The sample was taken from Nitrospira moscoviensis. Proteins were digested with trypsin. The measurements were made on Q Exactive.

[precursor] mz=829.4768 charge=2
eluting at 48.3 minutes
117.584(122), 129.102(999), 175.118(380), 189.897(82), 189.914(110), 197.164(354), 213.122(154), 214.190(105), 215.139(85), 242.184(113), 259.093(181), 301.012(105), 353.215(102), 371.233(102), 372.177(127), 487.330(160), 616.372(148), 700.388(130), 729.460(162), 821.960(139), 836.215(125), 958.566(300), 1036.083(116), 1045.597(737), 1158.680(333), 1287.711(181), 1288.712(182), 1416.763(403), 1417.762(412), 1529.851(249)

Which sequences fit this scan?
1. KIEELSTQLEALKR (0.99)

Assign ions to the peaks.
m/z 175.118: y1
m/z 214.190: a2
m/z 242.184: b2
m/z 259.093: int(EE)
m/z 353.215: b3-H2O
m/z 371.233: b3
m/z 372.177: int(IEE)
m/z 487.330: y4
m/z 616.372: y5
m/z 700.388: b6
m/z 729.460: y6
m/z 958.566: y8
m/z 1045.597: y9
m/z 1158.680: y10
m/z 1287.711: y11
m/z 1288.712: y11 M+1
m/z 1416.763: y12
m/z 1417.762: y12 M+1
m/z 1529.851: y13